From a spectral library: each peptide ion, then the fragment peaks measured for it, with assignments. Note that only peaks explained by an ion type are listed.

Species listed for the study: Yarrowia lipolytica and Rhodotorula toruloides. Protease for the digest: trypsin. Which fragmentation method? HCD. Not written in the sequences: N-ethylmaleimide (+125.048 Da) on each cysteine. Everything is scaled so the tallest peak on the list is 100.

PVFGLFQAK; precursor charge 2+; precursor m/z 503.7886
120.080,5 imm(F) / 129.101,2 y1-H2O+ / 147.112,3 y1+ / 169.132,61 a2+ / 197.127,32 b2+ / 201.124,1 y2-NH3+ /
205.096,1 int(FG) / 218.149,3 y2+ / 276.133,4 int(FQ) / 318.182,2 int(FGL) / 328.198,2 y3-H2O+ / 329.182,2 y3-NH3+ /
344.196,4 b3+ / 346.208,4 y3+ / 401.219,1 b4+ / 493.276,7 y4+ / 514.302,3 b5+ / 606.359,2 y5+ /
663.381,18 y6+ / 810.449,100 y7+ / 909.516,21 y8+
Match confidence: firm, 99%

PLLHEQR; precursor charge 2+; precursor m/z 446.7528
110.070,6 imm(H) / 158.092,1 y1-NH3+ / 175.118,10 y1+ / 183.148,66 a2+ / 193.133,1 b2-H2O+ / 211.143,52 b2+ /
223.154,2 int(LH-CO) / 251.148,4 int(LH) / 267.108,3 int(HE) / 285.142,29 y4++ / 286.150,4 y2-NH3+ / 303.176,24 y2+ /
324.227,8 b3+ / 341.684,28 y5++ / 380.193,2 int(LHE) / 398.226,23 y6++ / 414.206,1 y3-H2O+ / 432.219,19 y3+ /
433.289,4 a4+ / 437.746,5 p-H2O++ / 438.240,3 p-NH3++ / 461.285,3 b4+ / 493.275,1 int(LLHE) / 552.251,4 y4-NH3+ /
569.278,75 y4+ / 590.329,6 b5+ / 665.334,4 y5-NH3+ / 682.362,100 y5+ / 718.388,1 b6+ / 778.418,2 y6-NH3+ /
795.445,36 y6+
Match confidence: firm, 99%